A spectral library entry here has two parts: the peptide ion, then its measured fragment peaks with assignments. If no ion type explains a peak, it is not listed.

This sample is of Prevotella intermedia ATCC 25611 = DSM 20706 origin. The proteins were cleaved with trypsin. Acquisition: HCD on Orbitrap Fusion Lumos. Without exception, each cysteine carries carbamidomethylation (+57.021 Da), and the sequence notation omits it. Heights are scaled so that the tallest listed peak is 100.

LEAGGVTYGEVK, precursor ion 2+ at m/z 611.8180
86.096,24% immonium L/I
102.055,4% immonium E
129.065,1% internal AG
129.102,4% y1-H2O
130.086,2% y1-NH3
136.075,2% immonium Y
147.112,5% y1
173.092,2% internal EA-CO
183.076,2% internal EA-H2O
186.087,2% internal AGG
201.087,2% internal EA
215.139,89% a2
243.134,77% b2
246.181,10% y2
265.118,2% internal TY
285.156,3% internal AGGV
314.171,7% b3
315.168,1% internal GGVT
350.135,2% internal YGE
357.213,2% y3-H2O
375.224,3% y3
400.219,1% a5
428.214,1% b5
432.245,18% y4
449.203,2% internal YGEV
451.182,3% internal TYGE
595.308,17% y5
678.345,1% y6-H2O
696.356,42% y6
795.424,7% y7
852.445,15% y8
909.467,41% y9
962.494,2% y10-H2O
980.504,100% y10
1091.536,4% y11-H2O
1109.546,13% y11
ID confidence: firm, 99%

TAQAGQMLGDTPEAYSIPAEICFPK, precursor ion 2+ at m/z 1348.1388
147.113,2% y1
173.092,2% b2
186.087,4% internal GQ
200.103,3% internal AQ
226.154,2% y2-H2O
244.165,15% y2
257.124,8% internal QAG
298.139,11% internal PEA
301.150,8% b3
317.128,3% internal GQM
372.187,4% b4
385.183,3% internal QAGQ
388.165,4% internal AGQM
391.234,8% y3
411.197,4% b5-H2O
411.224,7% internal IPAE
429.209,6% b5
461.203,4% internal PEAY
539.256,5% b6-H2O
540.242,4% b6-NH3
551.263,19% y4
557.266,7% b6
571.254,7% internal PAEIC
661.318,3% internal PEAYSI
664.348,11% y5
670.297,7% b7-H2O
671.285,4% b7-NH3
688.307,11% b7
718.322,15% internal PAEICF
783.378,4% b8-H2O
784.370,3% b8-NH3
793.390,5% y6
801.391,5% b8
943.468,3% y8-H2O
961.479,100% y8
973.441,3% b10
1056.476,3% b11-H2O
1074.562,7% y9
1161.595,16% y10
1324.657,10% y11
1395.693,8% y12
1621.788,26% y14
1722.833,6% y15
1837.855,2% y16
1894.881,10% y17
ID confidence: firm, 99%

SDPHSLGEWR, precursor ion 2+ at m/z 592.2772
110.071,7% immonium H
175.071,2% a2
175.118,5% y1
203.066,3% b2
207.124,10% internal PH-CO
225.098,2% internal HS
235.118,48% internal PH
282.109,2% b3-H2O
300.118,2% b3
304.141,1% internal PHS-H2O
322.150,5% internal PHS
344.171,3% y2-NH3
361.198,26% y2
409.182,5% a4
433.716,13% y7-H2O^2
437.178,5% b4
442.722,45% y7^2
482.242,29% y8-H2O^2
490.237,1% y3
491.248,100% y8^2
506.199,2% b5-H2O
524.208,3% b5
547.261,16% y4
583.271,3% precursor-H2O^2
619.281,2% b6-H2O
621.297,6% internal PHSLGE
660.345,20% y5
729.366,10% y6-H2O
747.377,85% y6
823.354,3% b8
884.434,18% y7
981.486,7% y8
ID confidence: firm, 99%